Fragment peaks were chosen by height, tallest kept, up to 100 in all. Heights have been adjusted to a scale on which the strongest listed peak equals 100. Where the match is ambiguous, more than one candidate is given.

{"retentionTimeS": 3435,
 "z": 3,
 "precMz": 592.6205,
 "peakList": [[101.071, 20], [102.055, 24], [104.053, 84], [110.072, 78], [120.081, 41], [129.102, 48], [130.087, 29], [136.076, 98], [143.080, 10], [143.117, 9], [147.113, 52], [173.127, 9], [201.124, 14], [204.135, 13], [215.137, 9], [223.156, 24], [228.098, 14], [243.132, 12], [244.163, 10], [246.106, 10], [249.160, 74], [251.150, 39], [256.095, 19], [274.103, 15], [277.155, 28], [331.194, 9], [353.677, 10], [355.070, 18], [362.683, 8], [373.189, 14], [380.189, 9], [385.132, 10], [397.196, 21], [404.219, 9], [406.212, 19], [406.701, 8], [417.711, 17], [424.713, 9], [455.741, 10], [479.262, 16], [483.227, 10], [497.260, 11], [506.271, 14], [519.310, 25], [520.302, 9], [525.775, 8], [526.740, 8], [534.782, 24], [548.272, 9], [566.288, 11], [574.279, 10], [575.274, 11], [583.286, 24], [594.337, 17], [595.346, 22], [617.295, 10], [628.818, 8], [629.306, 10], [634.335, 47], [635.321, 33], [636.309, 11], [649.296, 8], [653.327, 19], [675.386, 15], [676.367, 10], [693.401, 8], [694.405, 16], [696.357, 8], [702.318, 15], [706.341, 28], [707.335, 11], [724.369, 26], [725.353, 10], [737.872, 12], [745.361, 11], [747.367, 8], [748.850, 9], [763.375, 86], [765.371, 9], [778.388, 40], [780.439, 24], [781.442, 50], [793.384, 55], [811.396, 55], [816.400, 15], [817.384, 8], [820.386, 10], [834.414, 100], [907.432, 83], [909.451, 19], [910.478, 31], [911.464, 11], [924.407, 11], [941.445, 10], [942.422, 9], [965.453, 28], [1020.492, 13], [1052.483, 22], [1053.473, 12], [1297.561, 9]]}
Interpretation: HLEVSSASMAEDLCRK
Posterior probability: 99%
Close rivals: none found
Modified residues: none | Chemical formula: C72H122N22O26S2 | Precursor mass error: +3.1 ppm | Matched intensity: 51% | Cleavages seen: 12 of 15 | From protein: GRIP1-associated protein 1 (Gripap1, Q8VD04) | Location: 696-711 | Taxon: Mus musculus
Marked peaks:
* 834.414 = y(7)
* 763.375 = y(6)
* 104.053 = Imm-M
* 110.072 = Imm-H
* 811.396 = b(8)
* 793.384 = b(8)-H2O
* 147.113 = y(1)
* 129.102 = y(1)-H2O
* 634.335 = y(5)
* 251.150 = b(2)
* 635.321 = b(6)-H2O
* 130.087 = y(1)-NH3
* 706.341 = b(7)-H2O
* 965.453 = y(8)
* 724.369 = b(7)
* 519.310 = y(4)
* 223.156 = a(2)
* 102.055 = Imm-E
* 1052.483 = y(9)
* 397.196 = b(8)-H2O++
* 653.327 = b(6)
* 417.711 = y(7)++
* 479.262 = b(4)
* 816.400 = y(7)-H2O
* 373.189 = y(6)-H2O++
* 228.098 = internal SSA-H2O
* 243.132 = internal LE
* 745.361 = y(6)-H2O
* 924.407 = b(9)-H2O
* 566.288 = b(5)
* 483.227 = y(8)++
* 246.106 = internal SSA
* 353.677 = b(7)-H2O++
* 380.189 = b(3)
* 215.137 = internal LE-CO
* 942.422 = b(9)
* 649.296 = y(12)++
* 362.683 = b(7)++
* 526.740 = y(9)++
* 817.384 = y(7)-NH3

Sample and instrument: Source species: Mus musculus. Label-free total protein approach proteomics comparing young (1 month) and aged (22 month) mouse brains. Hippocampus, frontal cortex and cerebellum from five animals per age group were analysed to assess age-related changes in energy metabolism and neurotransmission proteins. Sample details: strain: C57BL/10J; extract: SDS lysate, MED FASP LysC and trypsin digest. The digest was prepared with trypsin. Instrument: Q Exactive HF, HCD.